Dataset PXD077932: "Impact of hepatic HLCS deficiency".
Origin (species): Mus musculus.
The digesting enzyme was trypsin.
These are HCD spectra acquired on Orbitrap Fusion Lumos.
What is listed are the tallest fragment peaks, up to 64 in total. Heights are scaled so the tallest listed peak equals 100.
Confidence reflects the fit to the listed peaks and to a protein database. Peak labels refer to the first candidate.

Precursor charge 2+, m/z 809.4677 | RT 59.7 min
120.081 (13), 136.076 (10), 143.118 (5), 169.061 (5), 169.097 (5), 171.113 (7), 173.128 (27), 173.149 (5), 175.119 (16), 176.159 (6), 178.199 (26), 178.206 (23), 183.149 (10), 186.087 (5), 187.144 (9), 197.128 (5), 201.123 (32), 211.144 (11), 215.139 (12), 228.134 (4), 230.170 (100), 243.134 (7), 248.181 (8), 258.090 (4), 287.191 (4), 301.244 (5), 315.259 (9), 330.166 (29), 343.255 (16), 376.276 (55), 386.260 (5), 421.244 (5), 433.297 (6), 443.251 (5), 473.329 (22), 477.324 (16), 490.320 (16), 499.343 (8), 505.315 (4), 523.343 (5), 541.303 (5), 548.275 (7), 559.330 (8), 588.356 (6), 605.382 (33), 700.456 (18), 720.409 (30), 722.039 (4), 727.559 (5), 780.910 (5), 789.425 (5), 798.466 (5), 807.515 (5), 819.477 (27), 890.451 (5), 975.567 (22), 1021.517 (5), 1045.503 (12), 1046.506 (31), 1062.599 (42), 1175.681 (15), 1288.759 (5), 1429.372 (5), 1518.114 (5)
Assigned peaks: y1 376.276; y2 477.324; y3 605.382; y4 720.409; y5 819.477; y7 975.567; y8 1062.599; y9 1175.681; y10 1288.759; b2 201.123; b3 330.166; b4 443.251; a2 173.128; whole tag 230.170
Best match: TVELLSGVVDQTK[+229.1629]
Posterior probability: 0.99
Alternatives: nothing close
Calculated monoisotopic mass: 1616.9188 Da; Backbone bonds with an ion: 10 of 12; Protein: Electrogenic aspartate/glutamate antiporter SLC25A13, mitochondrial (Slc25a13, Q9QXX4); Location: 57-69; Taxon: Mus musculus; Precursor neutral mass: 1616.921 Da; Order taken from the database: T1-V2, G7-V8